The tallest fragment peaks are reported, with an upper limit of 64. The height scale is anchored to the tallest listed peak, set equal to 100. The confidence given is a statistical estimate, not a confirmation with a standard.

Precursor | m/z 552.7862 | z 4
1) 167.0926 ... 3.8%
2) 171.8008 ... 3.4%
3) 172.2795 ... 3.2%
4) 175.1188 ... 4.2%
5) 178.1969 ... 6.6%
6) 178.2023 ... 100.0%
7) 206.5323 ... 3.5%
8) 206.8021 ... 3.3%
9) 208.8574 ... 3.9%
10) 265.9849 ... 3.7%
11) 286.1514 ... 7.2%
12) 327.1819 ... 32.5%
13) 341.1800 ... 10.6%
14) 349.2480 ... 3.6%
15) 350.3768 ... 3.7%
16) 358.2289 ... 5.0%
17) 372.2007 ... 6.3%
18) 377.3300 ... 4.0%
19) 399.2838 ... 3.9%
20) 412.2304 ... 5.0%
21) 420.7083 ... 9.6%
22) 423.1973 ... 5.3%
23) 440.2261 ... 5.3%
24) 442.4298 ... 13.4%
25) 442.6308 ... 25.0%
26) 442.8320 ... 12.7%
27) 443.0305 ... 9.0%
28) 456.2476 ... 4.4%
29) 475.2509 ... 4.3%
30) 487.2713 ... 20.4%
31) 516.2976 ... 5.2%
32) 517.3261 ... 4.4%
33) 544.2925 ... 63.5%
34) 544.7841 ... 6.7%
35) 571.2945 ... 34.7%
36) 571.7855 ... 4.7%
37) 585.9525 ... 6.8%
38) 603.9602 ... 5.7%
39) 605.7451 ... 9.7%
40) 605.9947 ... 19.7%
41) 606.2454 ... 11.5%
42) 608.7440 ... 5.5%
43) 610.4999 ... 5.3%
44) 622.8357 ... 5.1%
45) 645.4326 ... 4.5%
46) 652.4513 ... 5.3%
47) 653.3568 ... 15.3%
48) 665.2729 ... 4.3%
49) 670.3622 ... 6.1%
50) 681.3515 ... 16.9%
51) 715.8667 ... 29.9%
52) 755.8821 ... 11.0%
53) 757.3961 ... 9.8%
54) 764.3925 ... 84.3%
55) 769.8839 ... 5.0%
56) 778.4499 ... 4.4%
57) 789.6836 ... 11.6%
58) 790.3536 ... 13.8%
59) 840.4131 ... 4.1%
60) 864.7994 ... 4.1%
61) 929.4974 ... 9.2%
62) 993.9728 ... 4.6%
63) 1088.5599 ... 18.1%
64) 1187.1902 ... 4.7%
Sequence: [TMT6plex]-GAEGHPGERPPHSVPNNAR
How sure: 99%
Mods: a TMT 6/10/11-plex tag on the N-terminus
Elemental formula: C90[13C]4H147N32[15N]O29
Monoisotopic mass: 2207.1147 Da
Error: +0.4 ppm
Intensity explained: 47%
Bonds covered: 11 of 18
Protein match: N-alpha-acetyltransferase 30 (Naa30, Q8CES0)
Location: 125-143
Organism: Mus musculus
Neutral mass: 2207.116 Da
Residues the ladder does not order: G1-A2, G7-E8, P10-H12, P15-A18
Identified fragments:
ion	m/z
y1	175.1188
y5^2+	286.1514
b5^2+	341.1800
b2	358.2289
int PGER	440.2261
b3	487.2713
a4	516.2976
b4	544.2925
y10^2+	544.7841
y5	571.2945
y11^2+	622.8357
a5	653.3568
y6	670.3622
b5	681.3515
y13^2+	715.8667
y14-NH3^2+	755.8821
y7	757.3961
y14^2+	764.3925
b13^2+	769.8839
y10	1088.5599

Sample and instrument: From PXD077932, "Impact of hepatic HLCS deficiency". Source organism: Mus musculus. Study of how liver-specific loss of the biotin ligase Hlcs, which removes all biotin-dependent carboxylation, changes the liver proteome. Livers of 24 h fasted Hlcs floxed mice injected with eGFP (control) or iCre virus were pooled in one TMT 10-plex set and fractionated into 24 fractions. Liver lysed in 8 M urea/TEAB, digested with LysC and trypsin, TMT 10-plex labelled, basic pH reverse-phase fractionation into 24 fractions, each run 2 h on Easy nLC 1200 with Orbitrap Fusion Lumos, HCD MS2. Recorded for this sample: run type: fraction series; material: liver; genotype: Hlcs floxed; time: 24 h fasted; tmt mix: eGFP-injected control and iCre-injected Hlcs liver knockout; fraction: 2. Proteolysis was carried out with trypsin. Instrument: Orbitrap Fusion Lumos (fragmentation by HCD).